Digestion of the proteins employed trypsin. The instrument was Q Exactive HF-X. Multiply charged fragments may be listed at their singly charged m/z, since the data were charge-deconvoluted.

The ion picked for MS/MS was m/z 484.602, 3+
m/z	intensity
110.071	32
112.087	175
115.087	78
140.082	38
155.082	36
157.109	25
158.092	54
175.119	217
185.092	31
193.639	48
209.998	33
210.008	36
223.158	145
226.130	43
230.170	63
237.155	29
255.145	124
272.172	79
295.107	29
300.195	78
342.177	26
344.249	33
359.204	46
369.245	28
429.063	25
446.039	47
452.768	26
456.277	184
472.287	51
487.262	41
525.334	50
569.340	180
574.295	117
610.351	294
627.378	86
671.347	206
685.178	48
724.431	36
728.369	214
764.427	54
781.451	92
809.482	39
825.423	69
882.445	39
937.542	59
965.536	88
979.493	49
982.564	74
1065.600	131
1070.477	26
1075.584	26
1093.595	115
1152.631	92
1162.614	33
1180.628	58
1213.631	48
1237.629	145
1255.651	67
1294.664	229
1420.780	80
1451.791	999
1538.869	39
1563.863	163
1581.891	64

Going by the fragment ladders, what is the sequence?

Precursor: m/z 484.602; charge: 3+; neutral mass: 1450.784 Da.

y series, read from the C-terminus, beginning at water plus a proton (19.018):
y1 175.119: +156.101 = R
y2 272.172: +97.053 = P
y3 359.204: +87.032 = S
y4 487.262: +128.058 = Q
y5 574.295: +87.033 = S
y6 671.347: +97.052 = P
y7 728.369: +57.022 = G
y8 825.423: +97.054 = P
y9 882.445: +57.022 = G
y10 979.493: +97.048 = P
What is left from the last y ion to MH+: 472.30 = a gap, perhaps R + S, after taking off the terminal +229.16

Reading from the N-terminal end, the b series starts at a proton (1.007):
b(n) 627.378: +626.371 = a stretch of undetermined residues
b(n) 724.431: +97.053 = P
b(n) 781.451: +57.020 = G
b(n) 965.536: +184.085 = a gap, perhaps P + S
b(n) 1093.595: +128.059 = Q
b(n) 1180.628: +87.033 = S
Last b ion to whole peptide (MH+, less water): 253.15 = a gap, perhaps P + R

So far the sequence reads [472.30 Da]PGPGPSQSPR, with masses in place of the unread parts.

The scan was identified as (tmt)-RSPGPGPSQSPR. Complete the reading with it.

472.30 Da is (tmt)-RS, whose residues add up to 472.296.
Calculated mass 1450.784 Da; observed 1450.784 Da.

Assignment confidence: firm
Labelled peaks: 112.09 imm. R-17; 155.08 int(PG); 157.11 y1-18; 158.09 y1-17; 175.12 y1; 185.09 int(SP); 193.64 b1(2+); 230.17 tag ion; 237.16 b2(2+); 255.15 y2-17; 272.17 y2; 342.18 y3-17; 359.20 y3; 456.28 b2-17; 487.26 y4; 574.30 y5; 610.35 b4-17; 627.38 b4; 671.35 y6; 724.43 b5; 728.37 y7; 764.43 b6-17; 781.45 b6; 825.42 y8; 882.45 y9; 937.54 a8; 965.54 b8; 979.49 y10; 1065.60 a9; 1075.58 b9-18; 1093.60 b9; 1152.63 a10; 1162.61 b10-18; 1180.63 b10; 1451.79 prec